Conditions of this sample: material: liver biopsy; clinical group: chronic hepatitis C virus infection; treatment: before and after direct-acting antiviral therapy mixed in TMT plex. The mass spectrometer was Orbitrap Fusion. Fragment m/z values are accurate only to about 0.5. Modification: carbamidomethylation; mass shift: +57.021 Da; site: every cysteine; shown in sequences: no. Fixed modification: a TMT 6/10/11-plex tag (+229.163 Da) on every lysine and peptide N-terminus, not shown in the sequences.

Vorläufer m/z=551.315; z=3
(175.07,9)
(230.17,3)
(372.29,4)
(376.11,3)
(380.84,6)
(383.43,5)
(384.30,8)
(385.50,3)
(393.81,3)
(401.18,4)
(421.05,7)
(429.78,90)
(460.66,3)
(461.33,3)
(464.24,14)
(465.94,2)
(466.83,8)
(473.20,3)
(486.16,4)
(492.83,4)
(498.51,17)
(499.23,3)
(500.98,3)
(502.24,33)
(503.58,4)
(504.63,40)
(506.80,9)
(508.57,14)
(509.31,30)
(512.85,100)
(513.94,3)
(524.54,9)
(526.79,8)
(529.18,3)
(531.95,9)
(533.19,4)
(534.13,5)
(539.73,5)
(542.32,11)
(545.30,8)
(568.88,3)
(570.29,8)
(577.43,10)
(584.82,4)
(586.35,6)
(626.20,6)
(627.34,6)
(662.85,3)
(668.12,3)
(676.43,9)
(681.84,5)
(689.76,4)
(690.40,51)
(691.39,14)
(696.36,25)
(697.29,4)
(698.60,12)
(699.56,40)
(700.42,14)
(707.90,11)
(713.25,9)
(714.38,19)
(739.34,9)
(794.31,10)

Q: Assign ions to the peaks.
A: 429.78 b3++, 690.40 b8-H3PO4++, 696.36 y6-H3PO4, 464.24 b4-H3PO4++, 577.43 b6-H3PO4++, 794.31 y6, 739.34 b8++, 175.07 y1, 545.30 parent-H2O+++, 584.82 y8-H3PO4++, 401.18 y3, 697.29 y6-H3PO4 iso1

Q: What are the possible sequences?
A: RKDS(ph)ILPER 0.99